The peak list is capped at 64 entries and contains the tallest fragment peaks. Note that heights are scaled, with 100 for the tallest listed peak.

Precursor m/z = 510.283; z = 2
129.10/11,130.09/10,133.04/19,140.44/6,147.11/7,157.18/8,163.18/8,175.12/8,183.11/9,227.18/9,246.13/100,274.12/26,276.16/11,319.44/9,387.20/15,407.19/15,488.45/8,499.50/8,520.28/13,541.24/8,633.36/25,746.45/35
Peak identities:
  129.10 y1-H2O
  130.09 y1-NH3
  133.04 a1
  147.11 y1
  227.18 int LI
  246.13 a2
  274.12 b2
  276.16 y2
  387.20 b3
  407.19 y3
  520.28 y4
  633.36 y5
  746.45 y6
Sequence: C(cam)LILLMEK
ID confidence: 0.99
PTMs: carbamidomethylation on C1; Elemental formula: C45H82N10O12S2; Precursor neutral mass: 1018.551 Da; Stretches of unproven order: C1-L2

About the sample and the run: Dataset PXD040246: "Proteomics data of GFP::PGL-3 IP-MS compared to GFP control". Biological source: Caenorhabditis elegans. The sample: material: embryos; treatment: heat stress (26 °C); extract: GFP-Trap immunoprecipitation. Enzymatic digestion was performed using trypsin. The instrument in this experiment was Orbitrap Exploris 480; ions were fragmented by HCD.